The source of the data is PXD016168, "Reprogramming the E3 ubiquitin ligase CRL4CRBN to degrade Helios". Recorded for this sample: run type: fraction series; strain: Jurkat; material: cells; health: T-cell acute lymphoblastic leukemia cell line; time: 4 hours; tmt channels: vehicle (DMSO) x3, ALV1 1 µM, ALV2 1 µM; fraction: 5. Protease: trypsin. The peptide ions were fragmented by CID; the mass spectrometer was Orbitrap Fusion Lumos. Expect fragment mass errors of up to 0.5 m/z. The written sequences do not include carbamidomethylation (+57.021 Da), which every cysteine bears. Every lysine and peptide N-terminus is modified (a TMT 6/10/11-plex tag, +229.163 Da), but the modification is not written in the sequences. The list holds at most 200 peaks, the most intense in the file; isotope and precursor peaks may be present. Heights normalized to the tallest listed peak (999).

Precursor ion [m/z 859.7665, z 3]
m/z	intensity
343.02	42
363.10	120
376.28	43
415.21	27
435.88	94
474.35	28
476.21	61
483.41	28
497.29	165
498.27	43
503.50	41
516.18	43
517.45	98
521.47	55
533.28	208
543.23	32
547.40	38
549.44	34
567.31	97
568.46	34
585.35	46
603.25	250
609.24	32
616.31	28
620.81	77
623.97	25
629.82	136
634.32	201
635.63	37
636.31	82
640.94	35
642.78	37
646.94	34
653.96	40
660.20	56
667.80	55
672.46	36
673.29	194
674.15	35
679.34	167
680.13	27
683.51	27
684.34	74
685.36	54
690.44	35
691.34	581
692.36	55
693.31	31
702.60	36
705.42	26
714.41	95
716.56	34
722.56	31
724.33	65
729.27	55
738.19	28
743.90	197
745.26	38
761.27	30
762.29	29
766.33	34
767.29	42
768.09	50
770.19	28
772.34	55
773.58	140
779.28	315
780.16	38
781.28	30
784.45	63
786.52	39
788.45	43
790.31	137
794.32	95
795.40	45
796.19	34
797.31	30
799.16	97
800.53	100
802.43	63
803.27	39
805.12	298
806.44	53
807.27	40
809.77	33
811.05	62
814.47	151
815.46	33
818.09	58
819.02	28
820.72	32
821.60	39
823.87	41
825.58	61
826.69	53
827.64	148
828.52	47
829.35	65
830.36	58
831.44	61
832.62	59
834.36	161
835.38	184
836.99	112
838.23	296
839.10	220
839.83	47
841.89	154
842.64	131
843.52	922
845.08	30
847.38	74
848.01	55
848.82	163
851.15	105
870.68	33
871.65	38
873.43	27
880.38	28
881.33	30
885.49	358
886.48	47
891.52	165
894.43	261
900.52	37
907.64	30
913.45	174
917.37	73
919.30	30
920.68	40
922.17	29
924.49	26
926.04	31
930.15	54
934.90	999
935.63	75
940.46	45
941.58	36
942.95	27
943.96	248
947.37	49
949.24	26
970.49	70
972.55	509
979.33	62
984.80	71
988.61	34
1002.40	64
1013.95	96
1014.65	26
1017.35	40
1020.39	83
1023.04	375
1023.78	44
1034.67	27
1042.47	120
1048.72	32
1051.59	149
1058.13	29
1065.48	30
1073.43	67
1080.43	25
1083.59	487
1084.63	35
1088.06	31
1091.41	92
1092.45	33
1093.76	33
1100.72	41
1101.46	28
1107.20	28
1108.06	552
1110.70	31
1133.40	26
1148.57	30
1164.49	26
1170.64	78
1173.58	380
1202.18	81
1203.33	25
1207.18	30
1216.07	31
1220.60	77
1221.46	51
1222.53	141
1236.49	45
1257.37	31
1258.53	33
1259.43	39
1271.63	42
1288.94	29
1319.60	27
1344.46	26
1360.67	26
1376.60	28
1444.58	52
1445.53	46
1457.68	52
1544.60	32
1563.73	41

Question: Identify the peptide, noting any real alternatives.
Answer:
#1 QEHAAYISEVEAETVGTGIMGR	high

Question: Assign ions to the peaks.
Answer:
363.10 y3
476.21 y4
533.28 y5
629.82 b9 2+
634.32 y6
673.29 y7-H2O
674.15 y7-H2O isotope
679.34 b10 2+
691.34 y7
692.36 y7 isotope
743.90 b11 2+
766.33 b5
779.28 b12 2+
790.31 y8
885.49 b14-H2O 2+
891.52 y9
894.43 b14 2+
934.90 b15-H2O 2+
943.96 b15 2+
972.55 b16 2+
1013.95 b17-H2O 2+
1020.39 y10
1023.04 b17 2+
1042.47 b7
1051.59 b18 2+
1091.41 y11
1092.45 y11 isotope
1108.06 b19 2+
1173.58 b20 2+
1202.18 b21 2+
1220.60 y12
1221.46 y12 isotope
1258.53 b9
1319.60 y13

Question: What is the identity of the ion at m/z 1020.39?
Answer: At m/z 1020.39 the ion is y10, which denotes the last 10 residues (ETVGTGIMGR), charge 1+.

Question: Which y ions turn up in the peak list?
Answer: y3, y4, y5, y6, y7, y8, y9, y10, y11, y12 and y13.

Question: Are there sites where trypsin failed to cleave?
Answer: None present.

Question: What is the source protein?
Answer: Type II inositol 1,4,5-trisphosphate 5-phosphatase (INPP5B, P32019), residues 435 to 456.